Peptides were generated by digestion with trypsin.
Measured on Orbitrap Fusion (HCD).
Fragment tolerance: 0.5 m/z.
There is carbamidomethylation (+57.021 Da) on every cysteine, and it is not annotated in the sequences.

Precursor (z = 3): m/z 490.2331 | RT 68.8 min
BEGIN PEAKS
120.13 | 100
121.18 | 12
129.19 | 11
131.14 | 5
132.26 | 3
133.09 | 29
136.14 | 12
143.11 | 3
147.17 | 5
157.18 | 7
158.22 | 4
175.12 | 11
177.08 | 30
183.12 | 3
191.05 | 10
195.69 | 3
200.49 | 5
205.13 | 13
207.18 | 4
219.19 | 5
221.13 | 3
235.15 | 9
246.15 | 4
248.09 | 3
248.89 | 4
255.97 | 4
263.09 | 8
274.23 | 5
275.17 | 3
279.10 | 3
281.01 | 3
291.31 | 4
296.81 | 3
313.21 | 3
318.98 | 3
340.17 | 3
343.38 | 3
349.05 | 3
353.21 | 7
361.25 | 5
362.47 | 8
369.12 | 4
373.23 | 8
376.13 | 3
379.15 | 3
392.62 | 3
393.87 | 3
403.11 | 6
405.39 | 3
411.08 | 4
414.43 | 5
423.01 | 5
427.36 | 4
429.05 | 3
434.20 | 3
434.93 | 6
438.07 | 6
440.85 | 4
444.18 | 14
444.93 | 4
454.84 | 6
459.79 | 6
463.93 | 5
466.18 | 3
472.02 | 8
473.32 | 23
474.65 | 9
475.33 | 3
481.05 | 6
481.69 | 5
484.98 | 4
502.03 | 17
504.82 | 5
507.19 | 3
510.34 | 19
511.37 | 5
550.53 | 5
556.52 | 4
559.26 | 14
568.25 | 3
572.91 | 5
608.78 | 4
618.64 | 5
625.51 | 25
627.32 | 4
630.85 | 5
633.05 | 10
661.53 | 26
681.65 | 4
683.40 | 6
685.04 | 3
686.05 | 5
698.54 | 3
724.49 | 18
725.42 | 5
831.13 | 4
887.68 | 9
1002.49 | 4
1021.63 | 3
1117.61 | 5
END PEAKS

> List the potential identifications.
FGFDDYVDHVVR
P(correct): 0.99

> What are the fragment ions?
- 120.13: Imm-F
- 136.14: Imm-Y
- 175.12: y1
- 177.08: a2
- 205.13: b2
- 274.23: y2
- 444.18: y7++
- 502.03: y8++
- 510.34: y4
- 511.37: y4 isotope
- 559.26: y9++
- 625.51: y5
- 633.05: y10++
- 661.53: y11++
- 724.49: y6
- 725.42: y6 isotope
- 887.68: y7
- 1002.49: y8
- 1117.61: y9

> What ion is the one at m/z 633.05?
What appears at m/z 633.05 is y10++, namely the last 10 residues (FDDYVDHVVR), charge 2+.

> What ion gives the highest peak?
Identity of m/z 120.13: Imm-F - the immonium ion of phenylalanine.